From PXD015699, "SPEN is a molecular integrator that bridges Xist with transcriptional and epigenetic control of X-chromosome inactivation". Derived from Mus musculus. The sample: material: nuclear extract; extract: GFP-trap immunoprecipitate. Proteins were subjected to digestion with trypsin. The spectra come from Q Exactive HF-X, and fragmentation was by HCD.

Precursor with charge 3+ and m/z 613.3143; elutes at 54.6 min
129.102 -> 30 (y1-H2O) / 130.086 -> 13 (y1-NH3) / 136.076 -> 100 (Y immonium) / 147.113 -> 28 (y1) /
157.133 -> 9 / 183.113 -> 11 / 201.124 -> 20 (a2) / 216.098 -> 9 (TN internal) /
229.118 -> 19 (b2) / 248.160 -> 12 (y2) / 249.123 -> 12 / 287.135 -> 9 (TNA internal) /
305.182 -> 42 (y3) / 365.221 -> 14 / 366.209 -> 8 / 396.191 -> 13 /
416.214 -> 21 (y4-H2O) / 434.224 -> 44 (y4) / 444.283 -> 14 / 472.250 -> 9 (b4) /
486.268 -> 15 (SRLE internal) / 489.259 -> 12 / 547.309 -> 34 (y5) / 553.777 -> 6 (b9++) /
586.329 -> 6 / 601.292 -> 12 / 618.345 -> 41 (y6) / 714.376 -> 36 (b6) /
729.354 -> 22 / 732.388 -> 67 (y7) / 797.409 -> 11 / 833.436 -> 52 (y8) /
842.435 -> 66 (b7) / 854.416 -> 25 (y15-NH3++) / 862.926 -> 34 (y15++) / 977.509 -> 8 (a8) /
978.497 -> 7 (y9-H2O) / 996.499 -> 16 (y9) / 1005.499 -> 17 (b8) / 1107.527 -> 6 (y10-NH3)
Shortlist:
#1 IDSRLEQYTNAIEGTK (confidence 0.99)
Elemental formula: C78H128N22O29
Theoretical neutral mass: 1836.9218 Da
Backbone bonds with an ion: 13 of 15
Taxon: Mus musculus
Precursor neutral mass: 1836.921 Da
Order taken from the database: S3-R4, L5-E6